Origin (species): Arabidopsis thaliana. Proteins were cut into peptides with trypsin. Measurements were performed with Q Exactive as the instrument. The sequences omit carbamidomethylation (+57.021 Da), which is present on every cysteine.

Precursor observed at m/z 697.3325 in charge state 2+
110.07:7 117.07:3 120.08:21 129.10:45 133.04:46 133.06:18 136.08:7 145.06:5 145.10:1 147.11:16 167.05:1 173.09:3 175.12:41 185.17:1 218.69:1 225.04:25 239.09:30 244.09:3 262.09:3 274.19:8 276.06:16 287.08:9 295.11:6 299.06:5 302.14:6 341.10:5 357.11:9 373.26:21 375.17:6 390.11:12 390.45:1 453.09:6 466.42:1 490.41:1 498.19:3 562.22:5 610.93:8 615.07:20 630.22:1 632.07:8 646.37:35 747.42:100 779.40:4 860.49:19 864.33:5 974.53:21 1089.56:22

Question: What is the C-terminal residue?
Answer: Residue: arginine (R).

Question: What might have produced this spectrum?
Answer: GSCDNITCIVVR
Probability correct: 99%
Competing matches: none found

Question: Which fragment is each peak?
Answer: {"117.07": "a2", "133.04": "imm(C(cam))", "145.06": "b2", "175.12": "y1", "262.09": "int(TC)", "274.19": "y2", "276.06": "int(CD)", "287.08": "b3-H2O", "373.26": "y3", "375.17": "int(ITC)", "390.11": "int(CDN)", "646.37": "y5", "747.42": "y6", "860.49": "y7", "974.53": "y8"}

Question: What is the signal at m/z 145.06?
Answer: What appears at m/z 145.06 is b2, namely the first 2 residues (GS), charge 1+.